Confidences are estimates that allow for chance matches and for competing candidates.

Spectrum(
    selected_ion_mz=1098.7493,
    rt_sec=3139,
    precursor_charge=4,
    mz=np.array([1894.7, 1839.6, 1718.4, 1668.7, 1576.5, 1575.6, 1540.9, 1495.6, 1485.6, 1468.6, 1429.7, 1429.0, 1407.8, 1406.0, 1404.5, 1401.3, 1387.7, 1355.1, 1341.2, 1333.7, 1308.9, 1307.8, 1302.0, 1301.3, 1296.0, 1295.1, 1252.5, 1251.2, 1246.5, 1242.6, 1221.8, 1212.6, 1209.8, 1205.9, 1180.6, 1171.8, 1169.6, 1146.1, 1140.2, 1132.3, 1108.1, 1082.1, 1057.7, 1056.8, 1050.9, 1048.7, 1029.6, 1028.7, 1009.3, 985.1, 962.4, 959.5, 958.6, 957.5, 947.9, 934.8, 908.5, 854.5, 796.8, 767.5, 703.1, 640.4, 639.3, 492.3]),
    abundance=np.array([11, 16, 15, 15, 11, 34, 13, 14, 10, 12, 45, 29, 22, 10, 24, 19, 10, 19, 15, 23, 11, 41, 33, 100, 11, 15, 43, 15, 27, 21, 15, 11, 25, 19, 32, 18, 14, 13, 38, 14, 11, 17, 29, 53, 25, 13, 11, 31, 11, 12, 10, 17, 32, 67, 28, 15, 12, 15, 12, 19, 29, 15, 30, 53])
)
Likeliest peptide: KGELSDDYPSLQAMGWDGTEVGSFHVQSGAWVCSQFPGYR, very strong, 99%
Modified residues: none; Chemical formula: C195H279N51O62S2; Species: Rattus norvegicus; Neutral mass: 4390.968 Da; Order not shown by the fragments: K1-Y8, P9-Q12, G15-W16, D17-G18, T19-G22, F24-H25, V26-Q27, S28-A30, P37-R40
Fragment assignments: 492.3 -> y4; 639.3 -> y5; 767.5 -> y6; 854.5 -> y7; 957.5 -> y8; 1242.6 -> y10; 985.1 -> y17 2+; 1028.7 -> y18 2+; 1221.8 -> y22 2+; 1307.8 -> y24 2+; 1429.0 -> y26 2+; 908.5 -> b8; 1333.7 -> b12; 703.1 -> b13 2+; 1355.1 -> b25 2+; 1468.6 -> b27 2+; 1575.6 -> b30 2+; 1050.9 -> b30 3+; 1668.7 -> b31 2+; 1718.4 -> b32 2+; 1146.1 -> b32 3+; 1180.6 -> b33 3+; 1301.3 -> b36 3+; 1387.7 -> b13-NH3; 1082.1 -> b20-H2O 2+; 1212.6 -> b23 2+ or y22-H2O 2+; 1404.5 -> b26 2+ or b13; 640.4 -> y5 isotope; 958.6 -> y8 isotope

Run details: Source organism: Rattus norvegicus. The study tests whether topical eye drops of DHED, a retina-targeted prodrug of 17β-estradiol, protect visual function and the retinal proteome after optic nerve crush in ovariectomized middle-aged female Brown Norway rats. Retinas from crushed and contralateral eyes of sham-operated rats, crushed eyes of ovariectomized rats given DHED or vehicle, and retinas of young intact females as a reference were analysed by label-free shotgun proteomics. Sample details: strain: Brown Norway; material: retina. Digestion: trypsin. Instrument used: LTQ Orbitrap Velos. Fragment masses are of low resolution, good to about 0.5 m/z.